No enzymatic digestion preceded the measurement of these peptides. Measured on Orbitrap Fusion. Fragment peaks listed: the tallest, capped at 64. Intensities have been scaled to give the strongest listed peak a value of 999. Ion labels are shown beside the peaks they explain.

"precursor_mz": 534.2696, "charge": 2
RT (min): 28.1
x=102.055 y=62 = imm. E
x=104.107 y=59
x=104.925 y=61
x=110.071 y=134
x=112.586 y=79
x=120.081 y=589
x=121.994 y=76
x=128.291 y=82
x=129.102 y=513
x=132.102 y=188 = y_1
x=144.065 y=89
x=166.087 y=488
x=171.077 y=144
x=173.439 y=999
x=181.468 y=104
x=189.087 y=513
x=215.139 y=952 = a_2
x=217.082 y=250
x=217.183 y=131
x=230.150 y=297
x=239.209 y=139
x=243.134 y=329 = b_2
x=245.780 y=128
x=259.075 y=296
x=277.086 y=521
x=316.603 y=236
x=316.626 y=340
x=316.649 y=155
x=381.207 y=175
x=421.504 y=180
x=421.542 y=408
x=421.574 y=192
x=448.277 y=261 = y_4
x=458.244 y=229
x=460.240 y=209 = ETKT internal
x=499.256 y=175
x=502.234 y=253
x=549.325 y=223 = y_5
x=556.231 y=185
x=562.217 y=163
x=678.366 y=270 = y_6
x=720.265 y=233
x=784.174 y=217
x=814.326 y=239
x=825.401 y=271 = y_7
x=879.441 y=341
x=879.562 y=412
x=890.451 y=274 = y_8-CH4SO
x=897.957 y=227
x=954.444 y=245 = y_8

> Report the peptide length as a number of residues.
9 residues long.

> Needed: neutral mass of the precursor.
Evaluating 2 × (m/z − 1.00728) gives 1066.525 Da.

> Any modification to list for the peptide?
Yes, it is modified: oxidation on M3.

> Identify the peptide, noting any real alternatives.
IEM[Oxidation]ETKTSI 99%